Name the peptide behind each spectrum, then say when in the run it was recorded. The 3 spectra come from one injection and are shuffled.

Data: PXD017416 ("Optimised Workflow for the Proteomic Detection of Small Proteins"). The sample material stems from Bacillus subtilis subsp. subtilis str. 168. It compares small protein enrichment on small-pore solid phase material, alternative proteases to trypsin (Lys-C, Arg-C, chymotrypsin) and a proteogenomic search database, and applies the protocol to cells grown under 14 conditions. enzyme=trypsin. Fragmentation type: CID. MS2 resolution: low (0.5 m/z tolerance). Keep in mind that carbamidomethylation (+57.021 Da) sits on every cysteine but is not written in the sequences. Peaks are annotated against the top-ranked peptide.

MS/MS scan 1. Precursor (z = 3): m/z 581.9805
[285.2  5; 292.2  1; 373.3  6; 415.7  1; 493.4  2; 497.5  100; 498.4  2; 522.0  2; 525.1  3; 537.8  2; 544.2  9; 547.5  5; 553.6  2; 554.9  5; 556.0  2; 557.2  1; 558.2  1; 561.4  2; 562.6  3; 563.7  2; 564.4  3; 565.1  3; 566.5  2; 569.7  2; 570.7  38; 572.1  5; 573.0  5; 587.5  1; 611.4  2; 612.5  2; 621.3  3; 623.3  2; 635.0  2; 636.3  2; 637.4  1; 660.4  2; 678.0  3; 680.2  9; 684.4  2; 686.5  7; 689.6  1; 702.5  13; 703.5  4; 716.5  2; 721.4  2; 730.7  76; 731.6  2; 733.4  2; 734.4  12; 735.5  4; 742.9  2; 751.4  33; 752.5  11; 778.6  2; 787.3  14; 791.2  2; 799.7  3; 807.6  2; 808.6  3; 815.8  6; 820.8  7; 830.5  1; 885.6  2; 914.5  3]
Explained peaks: {"285.2": "b3", "373.3": "y3", "497.5": "y8++", "522.0": "b9++", "544.2": "y14+++", "554.9": "y9++", "570.7": "b10-H2O++ or b10-NH3++", "611.4": "y10++", "680.2": "y11++", "686.5": "b12++", "702.5": "y6", "703.5": "y6 iso1", "730.7": "y12++", "751.4": "b7", "752.5": "b7 iso1", "787.3": "y13++", "914.5": "b8"}
Interpretation: NGITHIDYKDVDLLK (0.99)
RT: 35.1 min

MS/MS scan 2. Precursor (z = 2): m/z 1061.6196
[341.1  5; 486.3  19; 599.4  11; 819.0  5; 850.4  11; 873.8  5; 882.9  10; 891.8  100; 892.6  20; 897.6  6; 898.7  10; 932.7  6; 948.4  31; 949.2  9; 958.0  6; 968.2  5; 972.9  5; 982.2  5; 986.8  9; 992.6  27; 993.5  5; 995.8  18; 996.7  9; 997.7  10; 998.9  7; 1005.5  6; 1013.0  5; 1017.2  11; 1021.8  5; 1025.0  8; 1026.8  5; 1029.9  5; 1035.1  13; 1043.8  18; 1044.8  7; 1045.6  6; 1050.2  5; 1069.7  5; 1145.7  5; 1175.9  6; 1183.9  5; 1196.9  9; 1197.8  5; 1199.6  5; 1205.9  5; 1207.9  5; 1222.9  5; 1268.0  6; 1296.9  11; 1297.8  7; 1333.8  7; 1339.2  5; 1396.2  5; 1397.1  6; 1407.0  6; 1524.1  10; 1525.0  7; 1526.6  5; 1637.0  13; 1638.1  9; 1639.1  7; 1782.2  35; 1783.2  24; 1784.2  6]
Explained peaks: {"341.1": "b3", "486.3": "y4", "599.4": "y5", "882.9": "y18-H2O++", "891.8": "y18++", "898.7": "y8", "948.4": "y19++", "995.8": "y20-H2O++", "997.7": "y9", "998.9": "y9 iso1", "1196.9": "y11", "1197.8": "y11 iso1", "1207.9": "b13-NH3", "1268.0": "y12", "1396.2": "y14", "1407.0": "b15-H2O", "1524.1": "b16", "1525.0": "b16 iso1", "1637.0": "b17", "1638.1": "b17 iso1", "1782.2": "y18", "1783.2": "y18 iso1"}
Interpretation: NIIPTSTGAAKAVSLVLPELK (0.99)
RT: 48.8 min

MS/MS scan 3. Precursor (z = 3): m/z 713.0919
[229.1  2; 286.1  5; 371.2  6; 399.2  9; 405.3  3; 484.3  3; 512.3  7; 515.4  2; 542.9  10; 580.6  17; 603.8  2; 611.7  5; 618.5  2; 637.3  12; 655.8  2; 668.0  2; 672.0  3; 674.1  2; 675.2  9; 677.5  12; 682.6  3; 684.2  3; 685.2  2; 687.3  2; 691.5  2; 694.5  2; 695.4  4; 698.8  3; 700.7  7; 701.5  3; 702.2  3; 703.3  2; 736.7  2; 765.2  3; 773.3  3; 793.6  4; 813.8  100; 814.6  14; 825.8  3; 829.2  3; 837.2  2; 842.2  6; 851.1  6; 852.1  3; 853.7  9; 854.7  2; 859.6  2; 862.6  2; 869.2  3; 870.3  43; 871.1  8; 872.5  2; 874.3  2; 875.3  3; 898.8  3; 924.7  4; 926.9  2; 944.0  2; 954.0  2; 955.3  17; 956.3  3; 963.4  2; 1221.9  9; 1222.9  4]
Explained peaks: {"229.1": "b2", "286.1": "b3", "399.2": "b4", "515.4": "y5", "542.9": "y16+++", "580.6": "y17+++", "611.7": "y12++", "637.3": "y19+++", "675.2": "y20+++", "691.5": "b14++", "736.7": "y14++", "765.2": "y15++", "813.8": "y16++", "853.7": "y8", "854.7": "y8 iso1", "870.3": "y17++", "924.7": "y9", "926.9": "y18++", "955.3": "y19++", "1221.9": "y12", "1222.9": "y12 iso1"}
Interpretation: DLGILPGHIPTVAPLKIGAVR (0.99)
RT: 48.3 min